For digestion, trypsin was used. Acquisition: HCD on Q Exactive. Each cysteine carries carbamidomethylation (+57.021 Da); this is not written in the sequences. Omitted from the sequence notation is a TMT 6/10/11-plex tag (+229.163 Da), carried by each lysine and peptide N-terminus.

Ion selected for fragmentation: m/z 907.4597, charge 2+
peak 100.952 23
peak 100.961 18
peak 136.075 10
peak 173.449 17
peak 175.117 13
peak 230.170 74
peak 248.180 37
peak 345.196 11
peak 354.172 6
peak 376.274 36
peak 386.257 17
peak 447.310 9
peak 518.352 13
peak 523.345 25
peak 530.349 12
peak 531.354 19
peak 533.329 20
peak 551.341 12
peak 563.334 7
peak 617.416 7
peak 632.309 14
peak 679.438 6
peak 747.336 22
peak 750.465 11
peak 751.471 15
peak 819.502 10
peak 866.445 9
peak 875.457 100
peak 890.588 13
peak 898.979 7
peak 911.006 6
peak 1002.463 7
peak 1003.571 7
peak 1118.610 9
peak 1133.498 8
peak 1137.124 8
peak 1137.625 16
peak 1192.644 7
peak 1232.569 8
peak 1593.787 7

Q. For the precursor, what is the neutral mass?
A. The expression (m/z − 1.00728) × 2 evaluates to 1812.905 Da.

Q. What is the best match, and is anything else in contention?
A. DTADDM[+15.9949]TAMVAAK
Confidence: 0.95
Lower-ranked matches: DTADDMTAM[+15.9949]VAAK - 0.05
The fragments leave the site open.

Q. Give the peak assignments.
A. 230.170 -> tag ion, 345.196 -> b1, 376.274 -> y1, 447.310 -> y2, 518.352 -> y3, 617.416 -> y4, 632.309 -> b4, 747.336 -> b5, 819.502 -> y6, 875.457 -> prec-CH4SO++, 1002.463 -> b8-CH4SO, 1118.610 -> y9-CH4SO, 1133.498 -> b9-CH4SO, 1232.569 -> b10-CH4SO

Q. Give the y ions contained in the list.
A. y1, y2, y3, y4 and y6.

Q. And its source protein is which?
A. Arginase 2, chloroplastic/mitochondrial (ARGAH2, Q9ZPF5), residues 321 to 333 (other genes whose proteins hold it: 3).

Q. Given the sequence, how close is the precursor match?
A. Referenced to the computed m/z of 907.4574, the error is +2.5 ppm.

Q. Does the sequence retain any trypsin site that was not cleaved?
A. Missed sites: 0.